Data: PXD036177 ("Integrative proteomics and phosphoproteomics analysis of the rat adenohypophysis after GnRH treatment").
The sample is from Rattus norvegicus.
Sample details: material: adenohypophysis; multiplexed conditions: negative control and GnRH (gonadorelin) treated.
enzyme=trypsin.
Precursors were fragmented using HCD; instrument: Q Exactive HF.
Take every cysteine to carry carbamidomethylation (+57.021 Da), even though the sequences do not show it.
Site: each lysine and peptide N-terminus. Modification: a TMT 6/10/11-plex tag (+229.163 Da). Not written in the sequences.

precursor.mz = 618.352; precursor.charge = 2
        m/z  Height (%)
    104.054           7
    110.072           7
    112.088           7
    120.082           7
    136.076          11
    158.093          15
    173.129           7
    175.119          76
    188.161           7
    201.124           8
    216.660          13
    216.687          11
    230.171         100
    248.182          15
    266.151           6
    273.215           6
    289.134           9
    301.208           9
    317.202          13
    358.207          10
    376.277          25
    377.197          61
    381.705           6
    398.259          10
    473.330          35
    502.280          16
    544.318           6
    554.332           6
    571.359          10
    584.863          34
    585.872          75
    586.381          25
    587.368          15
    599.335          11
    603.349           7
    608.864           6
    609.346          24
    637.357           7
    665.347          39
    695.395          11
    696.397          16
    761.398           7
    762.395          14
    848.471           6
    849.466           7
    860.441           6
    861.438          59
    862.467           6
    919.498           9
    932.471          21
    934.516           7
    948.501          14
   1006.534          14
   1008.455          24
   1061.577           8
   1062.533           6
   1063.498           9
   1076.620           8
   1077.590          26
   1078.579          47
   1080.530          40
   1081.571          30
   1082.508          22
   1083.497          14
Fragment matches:
- tag ion, 230.171
- y1, 175.119
- b4, 665.347
- parent-H2O++, 609.346
- b3, 502.280
- y1-NH3, 158.093
- b5, 762.395
- b7, 948.501
- b1, 317.202
- imm. Y, 136.076
- y5, 571.359
- y3-NH3, 358.207
- y8, 919.498
- b8, 1061.577
- imm. R-NH3, 112.088
- y7, 848.471
- y5-NH3, 554.332
Top candidate: SANYPVSIR
Confidence: 0.99
Mods: only the fixed ones; Elemental formula: C52[13C]4H91N14[15N]O16; Calculated mass: 1234.6873 Da; Intensity explained: 32%; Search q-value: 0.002; Order not fixed by the main ion series: V6-S7